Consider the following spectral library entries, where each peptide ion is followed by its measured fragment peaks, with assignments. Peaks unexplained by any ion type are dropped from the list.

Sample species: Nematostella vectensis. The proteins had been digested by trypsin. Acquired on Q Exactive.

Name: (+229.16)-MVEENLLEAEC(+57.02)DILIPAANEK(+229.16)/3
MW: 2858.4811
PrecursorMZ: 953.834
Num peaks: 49
102.0549 2 E immonium
133.0424 4 C(cam) immonium
141.1016 4 internal-PA-28
169.0965 5 internal-PA
183.0757 3 internal-EA-18
199.1798 2 internal-LL-28
201.0861 8 internal-EA
227.1743 2 internal-LL
229.1177 2 internal-VE
230.1692 12 whole tag
240.1337 2 internal-PAA
243.1328 6 internal-LE
272.0688 2 internal-EC(+57.02)-18
276.0636 15 internal-C(+57.02)D
290.0798 2 internal-EC(+57.02)
312.1177 4 internal-EAE-18
314.1696 2 internal-LEA
330.1283 3 internal-EAE
361.1169 2 internal-AEC(+57.02)
361.2084 3 b1
376.2742 13 y1
387.0948 8 internal-EC(+57.02)D-18
389.1472 5 internal-C(+57.02)DI
405.1060 7 internal-EC(+57.02)D
443.2130 2 internal-LEAE
460.2780 4 b2
476.1425 9 internal-AEC(+57.02)D
505.3151 6 y2
589.3200 4 b3
619.3583 10 y3
690.3965 9 y4
718.3621 5 b4
761.4312 4 y5
832.4032 25 b5
840.4739 2 y6-18
841.4556 3 y6-17
858.4844 100 y6
917.4929 4 a6
927.4736 1 b6-18
945.4873 49 b6
971.5676 13 y7
1040.5568 2 b7-18
1058.5704 40 b7
1084.6512 6 y8
1169.6050 2 b8-18
1187.6138 35 b8
1258.6487 15 b9
1387.6927 8 b10
1662.7455 6 b12
Posterior probability: 99%

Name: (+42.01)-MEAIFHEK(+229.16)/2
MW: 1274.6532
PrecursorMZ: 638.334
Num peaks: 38
102.0550 20 E immonium
104.0527 4 M immonium
110.0712 32 H immonium
120.0805 9 F immonium
146.0628 12 a1
157.1329 2 internal-AI-28
173.0916 2 internal-EA-28
174.0576 40 b1
183.0759 2 internal-EA-18
185.1275 2 internal-AI
201.0863 8 internal-EA
230.1693 37 whole tag
239.1130 2 internal-HE-28
249.0972 2 internal-HE-18
257.1385 5 internal-FH-28
267.1075 4 internal-HE
285.1332 13 internal-FH
303.0995 100 b2
346.1416 5 a3
356.1249 2 b3-18
374.1364 80 b3
376.2742 39 y1
395.2252 20 y4^2
398.2172 2 internal-IFH
414.1758 3 internal-FHE
451.7667 3 y5^2
459.2267 2 a4
487.2206 11 b4
487.2818 3 y6^2
487.3073 4 y2-18
505.3163 68 y2
542.7997 2 y7-18^2
551.8068 2 y7^2
642.3745 50 y3
771.3469 2 b6
789.4419 48 y4
902.5253 10 y5
973.5627 5 y6
Posterior probability: 99%